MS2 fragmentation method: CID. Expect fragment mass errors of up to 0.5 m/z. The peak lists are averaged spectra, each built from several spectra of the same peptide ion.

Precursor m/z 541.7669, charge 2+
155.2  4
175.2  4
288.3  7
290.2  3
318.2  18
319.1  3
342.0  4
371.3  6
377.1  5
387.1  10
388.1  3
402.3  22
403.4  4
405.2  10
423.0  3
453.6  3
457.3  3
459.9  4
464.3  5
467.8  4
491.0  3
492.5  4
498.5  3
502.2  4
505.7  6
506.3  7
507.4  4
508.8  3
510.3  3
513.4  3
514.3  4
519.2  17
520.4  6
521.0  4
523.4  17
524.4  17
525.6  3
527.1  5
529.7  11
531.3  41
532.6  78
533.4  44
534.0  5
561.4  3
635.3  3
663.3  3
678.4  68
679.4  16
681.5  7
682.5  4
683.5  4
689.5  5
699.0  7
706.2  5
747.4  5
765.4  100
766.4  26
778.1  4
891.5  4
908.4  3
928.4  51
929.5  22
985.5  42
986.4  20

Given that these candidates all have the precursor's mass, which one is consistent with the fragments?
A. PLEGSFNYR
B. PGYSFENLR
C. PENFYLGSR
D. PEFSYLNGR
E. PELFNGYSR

It's B: PGYSFENLR. Ion matches (b and y): 3 for A, 14 for B, 5 for C, 3 for D and 3 for E.

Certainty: 99%
Ion assignments: 175.2 y1+, 288.3 y2+, 402.3 y3+, 531.3 y4+, 678.4 y5+, 765.4 y6+, 928.4 y7+, 985.5 y8+, 155.2 b2+, 318.2 b3+, 405.2 b4+, 908.4 b8+, 513.4 y4-H2O+, 514.3 y4-NH3+, 747.4 y6-H2O+, 387.1 b4-H2O+, 663.3 b6-H2O+, 891.5 b8-NH3+, 290.2 a3+, 532.6 parent-H2O++, 388.1 b4-H2O+ 13C, 403.4 y3+ 13C, 679.4 y5+ 13C, 766.4 y6+ 13C, 929.5 y7+ 13C, 986.4 y8+ 13C